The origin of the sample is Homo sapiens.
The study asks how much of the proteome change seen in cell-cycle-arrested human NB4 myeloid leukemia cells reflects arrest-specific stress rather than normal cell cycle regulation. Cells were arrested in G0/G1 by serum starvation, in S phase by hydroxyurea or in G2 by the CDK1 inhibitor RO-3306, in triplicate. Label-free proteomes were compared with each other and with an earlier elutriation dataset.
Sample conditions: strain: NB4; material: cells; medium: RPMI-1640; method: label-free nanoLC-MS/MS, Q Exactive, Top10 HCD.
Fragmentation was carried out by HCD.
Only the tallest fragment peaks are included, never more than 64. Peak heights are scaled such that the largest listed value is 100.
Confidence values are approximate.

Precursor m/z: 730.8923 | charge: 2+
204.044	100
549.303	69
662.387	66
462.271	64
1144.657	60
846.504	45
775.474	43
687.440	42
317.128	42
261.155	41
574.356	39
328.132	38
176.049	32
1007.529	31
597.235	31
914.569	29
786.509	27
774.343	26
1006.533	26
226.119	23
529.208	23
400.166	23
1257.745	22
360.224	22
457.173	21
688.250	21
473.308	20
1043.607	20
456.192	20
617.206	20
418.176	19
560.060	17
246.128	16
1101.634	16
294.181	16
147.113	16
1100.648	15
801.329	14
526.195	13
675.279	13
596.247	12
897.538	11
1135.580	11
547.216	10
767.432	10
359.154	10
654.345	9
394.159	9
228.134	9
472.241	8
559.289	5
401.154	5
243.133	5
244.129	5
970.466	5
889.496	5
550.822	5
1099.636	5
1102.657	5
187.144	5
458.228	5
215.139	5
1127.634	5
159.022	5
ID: (carb)-C(cam)ITEQVLTLVNK (99%)
Error: -0.3 ppm; Bond coverage: 11 of 11; Protein match: Dolichyl-diphosphooligosaccharide--protein glycosyltransferase subunit 1 (RPN1, P04843); Organism: Homo sapiens; Observed mass: 1459.770 Da; Order not shown by the fragments: none
Identified fragments: y1 = 147.11; y2 = 261.16; y3 = 360.22; y4 = 473.31; y5 = 574.36; y6 = 687.44; y7 = 786.51; y8 = 914.57; y9 = 1043.61; y10 = 1144.66; y11 = 1257.75; b1 = 204.04; b2 = 317.13; b3 = 418.18; b4 = 547.22; b5 = 675.28; b6 = 774.34; y2-NH3 = 244.13; y8-NH3 = 897.54; y10-NH3 = 1127.63; b3-H2O = 400.17; b4-H2O = 529.21; b8-H2O = 970.47; a1 = 176.05; int. IT-CO = 187.14; int. IT = 215.14; int. QV = 228.13; int. TEQ = 359.15; int. ITEQ = 472.24